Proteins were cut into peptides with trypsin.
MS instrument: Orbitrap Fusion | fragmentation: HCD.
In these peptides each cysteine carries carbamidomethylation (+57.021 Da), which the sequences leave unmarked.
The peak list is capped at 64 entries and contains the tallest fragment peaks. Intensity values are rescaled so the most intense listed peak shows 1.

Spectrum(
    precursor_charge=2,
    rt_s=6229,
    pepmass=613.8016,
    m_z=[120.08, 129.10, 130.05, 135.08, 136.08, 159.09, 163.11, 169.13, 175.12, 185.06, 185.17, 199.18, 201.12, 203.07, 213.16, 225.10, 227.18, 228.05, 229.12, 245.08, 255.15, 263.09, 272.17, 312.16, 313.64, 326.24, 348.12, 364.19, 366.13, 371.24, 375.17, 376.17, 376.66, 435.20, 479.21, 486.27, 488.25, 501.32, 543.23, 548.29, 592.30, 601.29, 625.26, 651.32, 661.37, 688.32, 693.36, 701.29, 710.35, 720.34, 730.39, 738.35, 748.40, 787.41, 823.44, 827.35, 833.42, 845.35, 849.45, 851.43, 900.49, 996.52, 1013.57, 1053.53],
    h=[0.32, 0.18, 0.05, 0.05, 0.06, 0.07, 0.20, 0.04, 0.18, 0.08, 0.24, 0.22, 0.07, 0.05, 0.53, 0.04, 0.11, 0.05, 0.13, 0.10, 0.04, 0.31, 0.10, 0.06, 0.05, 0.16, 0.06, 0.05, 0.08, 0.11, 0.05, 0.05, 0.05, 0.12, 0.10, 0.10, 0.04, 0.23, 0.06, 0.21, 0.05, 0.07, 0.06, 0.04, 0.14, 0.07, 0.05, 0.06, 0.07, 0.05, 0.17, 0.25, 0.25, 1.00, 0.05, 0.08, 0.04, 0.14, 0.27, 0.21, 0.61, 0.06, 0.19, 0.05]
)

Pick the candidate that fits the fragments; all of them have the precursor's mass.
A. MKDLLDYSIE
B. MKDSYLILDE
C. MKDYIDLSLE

Answer: B
The b and y ion matches total 3 for A, 7 for B and 3 for C.

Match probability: 99%
Interpreted peaks: y2 = 263.09 | b6 = 738.35 | y9 2+ = 548.29 | b7 = 851.43 | y2-H2O = 245.08 | a6 = 710.35 | b5 = 625.26 | Y immonium = 136.08 | y3 = 376.17 | y1-H2O = 130.05 | b3 = 375.17 | b6-H2O = 720.34 | a7 = 823.44 | b7-H2O = 833.42